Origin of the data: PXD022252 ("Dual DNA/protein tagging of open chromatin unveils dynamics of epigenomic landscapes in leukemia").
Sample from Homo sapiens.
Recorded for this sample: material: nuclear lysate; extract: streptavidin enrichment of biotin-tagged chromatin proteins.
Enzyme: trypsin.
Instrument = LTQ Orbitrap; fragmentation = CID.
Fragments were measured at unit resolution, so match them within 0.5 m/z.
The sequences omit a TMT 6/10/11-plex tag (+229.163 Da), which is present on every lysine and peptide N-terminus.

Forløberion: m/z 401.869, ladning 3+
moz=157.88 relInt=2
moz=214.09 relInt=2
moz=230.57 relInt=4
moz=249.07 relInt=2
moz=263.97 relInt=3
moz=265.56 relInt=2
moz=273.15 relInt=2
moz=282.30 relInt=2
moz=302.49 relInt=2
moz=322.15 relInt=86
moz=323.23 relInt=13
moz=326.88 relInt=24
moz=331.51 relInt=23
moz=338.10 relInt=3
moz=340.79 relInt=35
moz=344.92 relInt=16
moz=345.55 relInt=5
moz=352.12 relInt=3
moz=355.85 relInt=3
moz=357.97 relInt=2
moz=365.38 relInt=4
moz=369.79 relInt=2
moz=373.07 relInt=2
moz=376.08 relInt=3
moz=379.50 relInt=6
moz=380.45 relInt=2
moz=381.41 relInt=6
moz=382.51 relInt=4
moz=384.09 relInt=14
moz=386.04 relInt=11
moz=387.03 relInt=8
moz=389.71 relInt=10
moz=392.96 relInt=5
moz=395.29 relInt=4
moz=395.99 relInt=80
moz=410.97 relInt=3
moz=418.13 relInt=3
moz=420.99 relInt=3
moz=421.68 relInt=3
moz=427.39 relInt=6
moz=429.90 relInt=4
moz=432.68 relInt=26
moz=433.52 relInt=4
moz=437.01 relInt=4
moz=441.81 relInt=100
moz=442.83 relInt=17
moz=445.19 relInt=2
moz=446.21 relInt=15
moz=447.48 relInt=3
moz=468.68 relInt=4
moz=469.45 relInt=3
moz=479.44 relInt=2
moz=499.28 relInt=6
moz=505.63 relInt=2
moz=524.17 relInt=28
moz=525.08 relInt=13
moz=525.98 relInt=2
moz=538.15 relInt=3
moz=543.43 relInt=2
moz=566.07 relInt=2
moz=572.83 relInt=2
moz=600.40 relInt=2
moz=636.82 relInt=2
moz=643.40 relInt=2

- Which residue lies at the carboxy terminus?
  Arginine, written R.

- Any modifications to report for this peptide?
  No modifications to list.

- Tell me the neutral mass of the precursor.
  1202.585 Da. Working: subtract the proton mass 1.00728 from the m/z, then multiply by 3.

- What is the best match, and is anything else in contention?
  DTPHSDFR (95%)

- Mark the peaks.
  m/z 441.81: b6^2
m/z 322.15: y2
m/z 395.99: precursor-H2O^3
m/z 340.79: b4^2
m/z 524.17: y4
m/z 432.68: b6-H2O^2
m/z 331.51: y5^2 or b4-H2O^2
m/z 446.21: b2
m/z 384.09: b5^2
m/z 525.08: y4 M+1